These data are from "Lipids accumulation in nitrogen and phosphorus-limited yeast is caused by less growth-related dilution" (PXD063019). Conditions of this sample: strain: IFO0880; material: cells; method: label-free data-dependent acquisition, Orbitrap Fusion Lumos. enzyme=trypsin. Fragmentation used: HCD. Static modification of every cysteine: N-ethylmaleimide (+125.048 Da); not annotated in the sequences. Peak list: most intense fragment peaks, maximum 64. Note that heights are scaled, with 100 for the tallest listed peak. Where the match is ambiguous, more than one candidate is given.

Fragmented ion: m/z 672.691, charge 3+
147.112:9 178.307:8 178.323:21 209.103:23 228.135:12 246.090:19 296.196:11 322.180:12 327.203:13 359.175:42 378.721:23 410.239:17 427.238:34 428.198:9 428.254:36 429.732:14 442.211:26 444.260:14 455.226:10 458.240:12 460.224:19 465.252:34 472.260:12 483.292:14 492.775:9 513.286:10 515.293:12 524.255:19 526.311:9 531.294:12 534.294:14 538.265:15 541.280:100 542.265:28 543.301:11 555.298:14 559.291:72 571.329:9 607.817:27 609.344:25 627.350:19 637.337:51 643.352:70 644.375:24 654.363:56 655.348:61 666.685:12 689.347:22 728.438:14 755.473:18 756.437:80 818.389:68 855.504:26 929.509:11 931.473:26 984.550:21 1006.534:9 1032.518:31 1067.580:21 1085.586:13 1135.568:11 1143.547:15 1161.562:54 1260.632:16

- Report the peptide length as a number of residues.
  Residue count: 18.

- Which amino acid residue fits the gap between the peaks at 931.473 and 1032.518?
  The difference is 101.045, which corresponds to threonine (T), residue mass 101.048.

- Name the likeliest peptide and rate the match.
  RSTVAQLVQ[Deamidated]TLEENDALK
Posterior probability: 99%

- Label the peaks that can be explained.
  y1: 147.112
b6^2: 322.180
b7^2: 378.721
b8^2: 428.254
b4: 444.260
b9^2: 492.775
b5: 515.293
b10-H2O^2: 534.294
b10^2: 543.301
b6: 643.352
precursor-H2O^3: 666.685
y6: 689.347
a7: 728.438
b7: 756.437
y7: 818.389
b8: 855.504
y8: 931.473
b9: 984.550
y9: 1032.518
b10-H2O: 1067.580
b10: 1085.586
y10-H2O: 1143.547
y10: 1161.562
y11: 1260.632